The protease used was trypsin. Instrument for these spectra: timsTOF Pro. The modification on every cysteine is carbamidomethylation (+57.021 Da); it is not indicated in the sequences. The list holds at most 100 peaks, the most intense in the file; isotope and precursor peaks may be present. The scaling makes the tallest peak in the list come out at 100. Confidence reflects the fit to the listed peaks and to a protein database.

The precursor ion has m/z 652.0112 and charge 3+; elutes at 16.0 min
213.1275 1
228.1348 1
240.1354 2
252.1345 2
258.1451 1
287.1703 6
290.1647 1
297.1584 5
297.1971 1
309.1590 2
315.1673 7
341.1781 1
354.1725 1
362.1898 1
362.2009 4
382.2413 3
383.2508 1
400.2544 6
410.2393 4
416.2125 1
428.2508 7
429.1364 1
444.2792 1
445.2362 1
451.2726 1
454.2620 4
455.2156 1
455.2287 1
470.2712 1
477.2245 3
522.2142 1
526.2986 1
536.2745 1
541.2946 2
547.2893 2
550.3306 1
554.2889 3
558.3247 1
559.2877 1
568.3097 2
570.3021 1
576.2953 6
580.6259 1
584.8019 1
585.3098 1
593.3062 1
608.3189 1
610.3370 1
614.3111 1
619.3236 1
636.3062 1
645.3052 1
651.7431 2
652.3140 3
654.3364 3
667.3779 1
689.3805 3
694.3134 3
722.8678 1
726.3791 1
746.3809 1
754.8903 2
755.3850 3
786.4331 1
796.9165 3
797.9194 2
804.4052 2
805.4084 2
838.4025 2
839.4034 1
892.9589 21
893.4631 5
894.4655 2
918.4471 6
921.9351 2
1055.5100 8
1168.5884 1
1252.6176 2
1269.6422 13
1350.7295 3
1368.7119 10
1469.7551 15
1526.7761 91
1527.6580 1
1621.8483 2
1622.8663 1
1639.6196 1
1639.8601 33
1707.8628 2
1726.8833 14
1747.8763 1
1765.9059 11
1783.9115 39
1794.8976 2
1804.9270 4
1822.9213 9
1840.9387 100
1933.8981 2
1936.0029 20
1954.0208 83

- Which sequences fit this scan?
  IGGSIGTVTLHNDIVDSQK [99%]

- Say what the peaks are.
  y3 (362.20); y4 (477.22); y5 (576.30); y6 (689.38); y7 (804.41); y8 (918.45); y9 (1055.51); y10 (1168.59); y10++ (584.80); y11 (1269.64); y12 (1368.71); y13 (1469.76); y14 (1526.78); y15 (1639.86); y16 (1726.88); y17 (1783.91); y18 (1840.94); b3 (228.13); b4 (315.17); b5 (428.25); b9 (786.43); b16++ (796.92); y2-NH3 (258.15); y11-NH3 (1252.62); y13-H2O++ (726.38); y14-H2O++ (754.89); y14-NH3++ (755.39); y15-H2O (1621.85); y17-H2O (1765.91); y18-H2O (1822.92); b4-H2O (297.16); b5-H2O (410.24); b7-H2O (568.31); b8-H2O (667.38); a4 (287.17); a5 (400.25); precursor (1954.02); y7 13C (805.41)

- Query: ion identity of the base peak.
  The ion y18 gives the peak at m/z 1840.9387; it corresponds to the last 18 residues (GGSIGTVTLHNDIVDSQK), charge 1+.

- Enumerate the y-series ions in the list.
  y3, y4, y5, y6, y7, y8, y9, y10, y11, y12, y13, y14, y15, y16, y17 and y18.

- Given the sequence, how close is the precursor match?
  The calculated m/z comes out at 652.0128, for an error of -2.5 ppm.